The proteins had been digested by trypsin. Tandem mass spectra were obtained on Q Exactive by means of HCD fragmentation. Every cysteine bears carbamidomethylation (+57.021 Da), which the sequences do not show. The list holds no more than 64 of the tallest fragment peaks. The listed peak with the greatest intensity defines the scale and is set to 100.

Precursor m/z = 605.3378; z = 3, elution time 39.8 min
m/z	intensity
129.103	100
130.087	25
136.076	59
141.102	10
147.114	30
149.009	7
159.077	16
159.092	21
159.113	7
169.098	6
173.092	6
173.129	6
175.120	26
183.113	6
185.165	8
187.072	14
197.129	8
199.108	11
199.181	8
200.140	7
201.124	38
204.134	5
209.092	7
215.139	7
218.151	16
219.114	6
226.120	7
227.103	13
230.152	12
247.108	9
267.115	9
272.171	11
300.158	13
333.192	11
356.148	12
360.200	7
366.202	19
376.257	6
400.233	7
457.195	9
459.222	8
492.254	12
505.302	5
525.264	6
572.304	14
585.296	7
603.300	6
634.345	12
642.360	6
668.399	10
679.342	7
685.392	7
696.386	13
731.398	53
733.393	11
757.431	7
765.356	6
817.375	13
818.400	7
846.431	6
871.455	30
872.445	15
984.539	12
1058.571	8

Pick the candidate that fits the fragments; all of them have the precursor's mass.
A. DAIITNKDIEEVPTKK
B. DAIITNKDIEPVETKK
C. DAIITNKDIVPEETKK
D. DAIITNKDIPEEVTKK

Option: C; peptide: DAIITNKDIVPEETKK. b and y ion matches: 7 for A, 8 for B, 11 for C and 7 for D.

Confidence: 99%
Peak annotations: 129.103 y1-H2O, 731.398 y6, 147.114 y1, 871.455 b8, 130.087 y1-NH3, 366.202 y6^2, 159.077 a2, 187.072 b2, 300.158 b3, 634.345 y5, 984.539 b9, 356.148 internal PEE, 457.195 internal PEET, 459.222 internal TNKD, 1058.571 y9, 376.257 y3, 505.302 y4